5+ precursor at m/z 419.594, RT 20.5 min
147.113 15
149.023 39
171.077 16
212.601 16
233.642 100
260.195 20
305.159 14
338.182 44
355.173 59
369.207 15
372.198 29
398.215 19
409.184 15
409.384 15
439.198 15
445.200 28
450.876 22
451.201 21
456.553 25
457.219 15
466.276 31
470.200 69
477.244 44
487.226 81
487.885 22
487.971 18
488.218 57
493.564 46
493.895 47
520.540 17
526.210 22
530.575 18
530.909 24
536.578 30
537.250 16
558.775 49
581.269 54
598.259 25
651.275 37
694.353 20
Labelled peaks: 147.113 (y1+), 171.077 (a2+), 233.642 (y3++), 355.173 (b3+), 369.207 (y5++), 456.553 (y10+++), 466.276 (y3+), 470.200 (b4+), 477.244 (y7++), 487.226 (internal SRDQ), 558.775 (y8++), 598.259 (b5+)
Putative peptide: (pyro)-QSRDQENHYTDRDYRK (99%)
Modifications: cyclisation to pyroglutamate on the N-terminus
Theoretical neutral mass: 2092.9311 Da
Matched intensity: 42%
Cleavages seen: 9 of 15
Protein's organism: Homo sapiens
Precursor neutral mass: 2092.934 Da

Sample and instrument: Organism: Homo sapiens. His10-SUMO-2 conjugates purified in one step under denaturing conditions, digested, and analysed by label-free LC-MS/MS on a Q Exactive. The sample: strain: U2OS; extract: His10-SUMO-2 conjugate purification (denaturing). The peptides result from digestion with trypsin. Precursor fragmentation: HCD.